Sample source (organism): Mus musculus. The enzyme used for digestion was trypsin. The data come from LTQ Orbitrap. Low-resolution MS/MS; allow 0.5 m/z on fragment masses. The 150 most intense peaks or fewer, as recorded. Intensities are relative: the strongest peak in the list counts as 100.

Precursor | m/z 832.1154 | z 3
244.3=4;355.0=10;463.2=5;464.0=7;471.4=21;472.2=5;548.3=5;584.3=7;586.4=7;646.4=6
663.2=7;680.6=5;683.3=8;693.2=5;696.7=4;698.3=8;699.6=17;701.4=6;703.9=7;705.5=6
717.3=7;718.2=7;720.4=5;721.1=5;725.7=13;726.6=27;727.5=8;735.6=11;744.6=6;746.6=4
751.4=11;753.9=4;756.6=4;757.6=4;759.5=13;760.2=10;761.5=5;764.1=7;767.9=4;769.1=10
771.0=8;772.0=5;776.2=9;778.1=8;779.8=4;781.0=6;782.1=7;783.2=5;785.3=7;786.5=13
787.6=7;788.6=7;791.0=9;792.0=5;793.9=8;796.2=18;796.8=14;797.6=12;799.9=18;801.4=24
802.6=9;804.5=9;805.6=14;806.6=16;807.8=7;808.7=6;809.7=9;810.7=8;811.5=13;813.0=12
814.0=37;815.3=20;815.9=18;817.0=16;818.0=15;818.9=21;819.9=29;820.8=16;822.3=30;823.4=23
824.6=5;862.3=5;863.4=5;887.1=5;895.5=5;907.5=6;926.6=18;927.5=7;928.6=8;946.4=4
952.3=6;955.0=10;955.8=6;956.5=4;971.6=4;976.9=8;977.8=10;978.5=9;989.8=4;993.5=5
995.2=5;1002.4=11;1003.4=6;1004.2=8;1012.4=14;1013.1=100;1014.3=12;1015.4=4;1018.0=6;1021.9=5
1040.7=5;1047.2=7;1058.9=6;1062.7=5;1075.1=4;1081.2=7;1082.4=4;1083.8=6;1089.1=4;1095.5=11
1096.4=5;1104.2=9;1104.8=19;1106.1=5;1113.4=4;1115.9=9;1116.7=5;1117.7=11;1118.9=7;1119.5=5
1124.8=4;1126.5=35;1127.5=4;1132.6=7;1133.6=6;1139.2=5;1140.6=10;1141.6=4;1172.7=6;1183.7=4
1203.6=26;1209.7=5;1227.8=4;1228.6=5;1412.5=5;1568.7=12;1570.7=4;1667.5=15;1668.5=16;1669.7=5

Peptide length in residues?
22 residues in total.

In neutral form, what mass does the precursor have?
From (m/z − 1.00728) × 3 we get 2493.324 Da.

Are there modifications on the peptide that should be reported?
No, there is none to report.

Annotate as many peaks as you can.
244.3 = y(2)+; 471.4 = y(4)+; 472.2 = y(4)+ isotope; 586.4 = y(5)+; 699.6 = y(6)+; 735.6 = b(13)++; 759.5 = y(14)++; 926.6 = y(8)+; 927.5 = y(8)+ isotope; 955.0 = b(17)++; 1002.4 = y(18)++; 1012.4 = b(18)++; 1115.9 = y(20)++; 1126.5 = b(20)++; 1140.6 = b(9)+; 1141.6 = b(9)+ isotope; 1568.7 = b(14)+

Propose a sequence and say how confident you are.
YTNLTLRDYSGQGVVKLDVQPK 99%